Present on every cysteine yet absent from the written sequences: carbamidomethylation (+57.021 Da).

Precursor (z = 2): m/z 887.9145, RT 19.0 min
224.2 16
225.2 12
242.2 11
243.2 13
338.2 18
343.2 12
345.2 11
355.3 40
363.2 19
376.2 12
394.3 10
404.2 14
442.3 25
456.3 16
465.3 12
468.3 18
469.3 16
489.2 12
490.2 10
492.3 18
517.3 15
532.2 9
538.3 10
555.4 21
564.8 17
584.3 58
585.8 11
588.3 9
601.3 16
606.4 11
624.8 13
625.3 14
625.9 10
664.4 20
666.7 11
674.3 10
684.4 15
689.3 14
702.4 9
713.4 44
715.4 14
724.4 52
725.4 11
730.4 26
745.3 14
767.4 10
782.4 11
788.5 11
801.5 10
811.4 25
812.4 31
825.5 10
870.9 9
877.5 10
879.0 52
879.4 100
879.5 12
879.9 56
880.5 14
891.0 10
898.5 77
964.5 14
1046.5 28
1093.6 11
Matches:
1. QLIMDEFSSPYTESK (99%)
PTMs: none
Molecular formula: C78H119N17O28S
Monoisotopic mass: 1773.8131 Da
Error: +0.7 ppm
Bonds covered: 8 of 14
Protein match: Vacuolar protein sorting/targeting protein VPS10 (PEP1, P32319)
Position in protein: 234-248
Residues whose order the peaks leave open: Q1-L2, M4-D5, P10-T12, E13-K15
Assigned peaks:
224.2 16 b2-H2O
225.2 12 none
242.2 11 b2
243.2 13 none
338.2 18 b3-NH3
343.2 12 none
345.2 11 y3-H2O
355.3 40 b3
363.2 19 y3
376.2 12 none
394.3 10 none
404.2 14 none
442.3 25 none
456.3 16 none
465.3 12 none
468.3 18 b4-H2O
469.3 16 none
489.2 12 none
490.2 10 none
492.3 18 none
517.3 15 none
532.2 9 none
538.3 10 none
555.4 21 none
564.8 17 none
584.3 58 b5-NH3
585.8 11 none
588.3 9 none
601.3 16 b5
606.4 11 none
624.8 13 none
625.3 14 none
625.9 10 none
664.4 20 none
666.7 11 none
674.3 10 none
684.4 15 none
689.3 14 none
702.4 9 a6
713.4 44 b6-NH3
715.4 14 none
724.4 52 y6
725.4 11 y6 M+1
730.4 26 b6
745.3 14 none
767.4 10 y13(2+)
782.4 11 none
788.5 11 none
801.5 10 none
811.4 25 y7
812.4 31 none
825.5 10 none
870.9 9 none
877.5 10 b7
879.0 52 p-H2O(2+)
879.4 100 none
879.5 12 none
879.9 56 none
880.5 14 none
891.0 10 none
898.5 77 y8
964.5 14 b8
1046.5 28 none
1093.6 11 none

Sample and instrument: The biological material was derived from Saccharomyces cerevisiae. Sample details: strain: BY4741; material: isolated vacuoles; genotype: wild type; time: stationary phase. The digest was prepared with trypsin. MS2 resolution: low (0.5 m/z tolerance).